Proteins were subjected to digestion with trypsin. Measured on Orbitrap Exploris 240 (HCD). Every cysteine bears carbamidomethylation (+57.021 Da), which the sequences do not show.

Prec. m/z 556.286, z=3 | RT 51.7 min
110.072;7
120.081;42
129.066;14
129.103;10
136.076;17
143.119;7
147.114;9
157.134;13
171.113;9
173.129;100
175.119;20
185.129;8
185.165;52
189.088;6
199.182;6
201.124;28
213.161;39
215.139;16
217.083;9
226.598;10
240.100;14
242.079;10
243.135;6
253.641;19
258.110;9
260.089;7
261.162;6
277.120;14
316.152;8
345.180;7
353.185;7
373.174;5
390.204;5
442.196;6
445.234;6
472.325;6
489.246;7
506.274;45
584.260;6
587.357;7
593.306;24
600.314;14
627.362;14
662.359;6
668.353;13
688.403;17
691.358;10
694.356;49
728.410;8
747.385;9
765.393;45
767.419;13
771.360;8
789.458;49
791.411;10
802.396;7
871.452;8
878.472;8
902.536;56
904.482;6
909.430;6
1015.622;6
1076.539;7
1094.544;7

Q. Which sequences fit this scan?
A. SLDSGISEIATSPSFR - high

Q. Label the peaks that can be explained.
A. 120.081 Imm-F | 143.119 int(GI-CO) | 157.134 int(IA-CO) | 171.113 int(GI) | 173.129 a2 | 175.119 y1 | 185.129 int(IA) | 189.088 int(TS) | 201.124 b2 | 215.139 int(EI-CO) | 217.083 int(SE) | 242.079 int(DSG-H2O) | 243.135 int(EI) | 253.641 y4^2+ | 260.089 int(DSG) | 316.152 b3 | 345.180 int(SGIS) | 373.174 int(LDSG) | 442.196 b5-H2O | 489.246 y4-NH3 | 506.274 y4 | 593.306 y5 | 694.356 y6 | 747.385 y7-H2O | 765.393 y7 | 771.360 b8-H2O | 878.472 y8 | 1076.539 y10-H2O | 1094.544 y10